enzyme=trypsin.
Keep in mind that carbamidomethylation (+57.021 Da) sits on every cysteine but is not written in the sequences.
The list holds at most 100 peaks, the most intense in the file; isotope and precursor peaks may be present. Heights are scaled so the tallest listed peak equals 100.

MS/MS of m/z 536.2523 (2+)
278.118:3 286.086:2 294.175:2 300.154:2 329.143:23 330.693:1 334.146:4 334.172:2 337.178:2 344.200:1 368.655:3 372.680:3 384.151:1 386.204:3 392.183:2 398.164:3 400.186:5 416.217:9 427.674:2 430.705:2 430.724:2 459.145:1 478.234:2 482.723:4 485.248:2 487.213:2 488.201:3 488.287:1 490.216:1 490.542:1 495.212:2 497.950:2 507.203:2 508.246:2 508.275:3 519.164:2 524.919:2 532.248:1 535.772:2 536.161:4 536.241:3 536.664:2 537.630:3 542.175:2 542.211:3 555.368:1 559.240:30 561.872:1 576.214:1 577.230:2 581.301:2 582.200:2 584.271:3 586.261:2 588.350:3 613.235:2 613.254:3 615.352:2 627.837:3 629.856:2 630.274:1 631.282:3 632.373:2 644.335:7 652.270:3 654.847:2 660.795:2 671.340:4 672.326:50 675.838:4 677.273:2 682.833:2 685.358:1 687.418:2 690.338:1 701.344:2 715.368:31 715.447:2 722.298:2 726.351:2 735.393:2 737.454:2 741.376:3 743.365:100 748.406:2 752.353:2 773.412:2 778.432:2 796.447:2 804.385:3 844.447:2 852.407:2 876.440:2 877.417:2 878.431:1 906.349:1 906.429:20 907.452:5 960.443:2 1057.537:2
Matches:
- SREDAIAYF (highly likely, 95%)
Mods: none; Calculated monoisotopic mass: 1070.5033 Da; Mass error: -12.3 ppm; Bonds covered: 5 of 8; Measured neutral mass: 1070.490 Da; Specificity: one end was not made by the enzyme
Ions assigned:
int(DAI): 300.154
y2: 329.143
y3: 400.186
b4: 488.201
b5-NH3: 542.211
b5: 559.240
a6: 644.335
b6: 672.326
a7: 715.368
b7-NH3: 726.351
b7: 743.365
a8: 878.431
b8: 906.429